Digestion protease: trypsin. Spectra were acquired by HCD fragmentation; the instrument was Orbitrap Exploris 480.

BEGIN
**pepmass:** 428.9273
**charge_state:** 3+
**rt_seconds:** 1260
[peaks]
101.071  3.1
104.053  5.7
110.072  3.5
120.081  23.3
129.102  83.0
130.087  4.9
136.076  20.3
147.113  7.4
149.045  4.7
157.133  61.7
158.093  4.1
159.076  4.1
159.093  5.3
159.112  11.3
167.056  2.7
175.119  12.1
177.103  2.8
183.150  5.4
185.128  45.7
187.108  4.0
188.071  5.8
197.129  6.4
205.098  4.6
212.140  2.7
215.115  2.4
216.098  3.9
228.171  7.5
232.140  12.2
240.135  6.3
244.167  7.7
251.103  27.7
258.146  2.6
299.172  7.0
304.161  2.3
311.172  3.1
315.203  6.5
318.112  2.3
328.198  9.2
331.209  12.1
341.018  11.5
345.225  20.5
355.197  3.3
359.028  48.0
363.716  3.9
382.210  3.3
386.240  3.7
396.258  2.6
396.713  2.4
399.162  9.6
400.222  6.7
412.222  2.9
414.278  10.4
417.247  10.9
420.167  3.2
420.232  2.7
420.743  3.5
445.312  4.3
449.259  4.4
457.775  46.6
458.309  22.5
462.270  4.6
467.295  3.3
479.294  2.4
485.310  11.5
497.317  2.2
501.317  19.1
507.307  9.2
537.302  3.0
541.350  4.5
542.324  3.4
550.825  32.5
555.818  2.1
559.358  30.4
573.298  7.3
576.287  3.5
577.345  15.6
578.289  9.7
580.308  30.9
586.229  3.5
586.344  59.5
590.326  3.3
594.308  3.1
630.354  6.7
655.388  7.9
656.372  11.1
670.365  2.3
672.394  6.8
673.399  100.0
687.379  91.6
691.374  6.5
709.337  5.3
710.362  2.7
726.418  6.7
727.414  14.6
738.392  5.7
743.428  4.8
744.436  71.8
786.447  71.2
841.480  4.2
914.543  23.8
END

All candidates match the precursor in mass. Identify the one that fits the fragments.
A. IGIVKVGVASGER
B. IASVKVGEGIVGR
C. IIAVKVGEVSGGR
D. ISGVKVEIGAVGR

Choice B (IASVKVGEGIVGR).

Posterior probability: 0.99
Peak identities: y1 175.119, y2 232.140, y3 331.209, y5 501.317, y6 630.354, y7 687.379, y8 786.447, y9 914.543, y9++ 457.775, y10++ 507.307, y11++ 550.825, y12++ 586.344, b2 185.128, b9 841.480, y1-NH3 158.093, y2-NH3 215.115, y9-NH3++ 449.259, a2 157.133, a3 244.167, internal ASV-H2O 240.135, internal ASV 258.146, internal SVK 315.203, internal ASVK 386.240
Probable co-eluting peptide: IANTILGR (2+, m/z 429.26): b3 299.172, y3 345.225, b4 400.222, y4 458.309, y5 559.358, y6 673.399, y7 744.436